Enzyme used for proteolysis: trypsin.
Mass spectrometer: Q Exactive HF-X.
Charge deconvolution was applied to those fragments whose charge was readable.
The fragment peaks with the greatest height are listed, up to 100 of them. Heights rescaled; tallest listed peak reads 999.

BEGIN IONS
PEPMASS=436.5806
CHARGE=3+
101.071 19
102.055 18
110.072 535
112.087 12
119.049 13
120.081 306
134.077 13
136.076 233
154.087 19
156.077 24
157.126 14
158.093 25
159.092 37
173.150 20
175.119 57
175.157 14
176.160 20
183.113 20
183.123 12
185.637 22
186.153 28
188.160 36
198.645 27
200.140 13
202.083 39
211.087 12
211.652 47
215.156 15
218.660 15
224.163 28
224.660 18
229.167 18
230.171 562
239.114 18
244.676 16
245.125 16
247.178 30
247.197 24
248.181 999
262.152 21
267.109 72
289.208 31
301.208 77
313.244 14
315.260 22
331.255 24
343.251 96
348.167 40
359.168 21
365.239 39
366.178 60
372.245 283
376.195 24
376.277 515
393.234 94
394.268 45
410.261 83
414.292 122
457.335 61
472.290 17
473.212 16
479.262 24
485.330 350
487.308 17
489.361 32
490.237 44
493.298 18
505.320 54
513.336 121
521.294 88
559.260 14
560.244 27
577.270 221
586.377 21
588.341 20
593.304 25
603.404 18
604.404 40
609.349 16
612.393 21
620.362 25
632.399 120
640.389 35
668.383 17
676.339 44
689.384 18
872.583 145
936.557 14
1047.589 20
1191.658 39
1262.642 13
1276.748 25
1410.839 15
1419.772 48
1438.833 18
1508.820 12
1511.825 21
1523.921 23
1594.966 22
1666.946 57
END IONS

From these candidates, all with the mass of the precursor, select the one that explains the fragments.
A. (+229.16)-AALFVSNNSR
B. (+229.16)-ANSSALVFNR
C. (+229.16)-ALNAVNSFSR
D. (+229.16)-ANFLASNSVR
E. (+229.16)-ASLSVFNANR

It is A, (+229.16)-AALFVSNNSR. Matched b and y ions per candidate: 10 for A, 2 for B, 4 for C, 2 for D and 2 for E.

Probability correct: 99%
Annotated peaks:
imm(R-NH3) 112.087
imm(F) 120.081
y1-NH3 158.093
y1 175.119
whole tag 230.171
y2-NH3 245.125
y2 262.152
b1 301.208
y3-NH3 359.168
b2 372.245
y3 376.195
a3 457.335
y4-NH3 473.212
b3 485.330
y4 490.237
y5-H2O 559.260
y5-NH3 560.244
y5 577.270
a4 604.404
b4 632.399
y6 676.339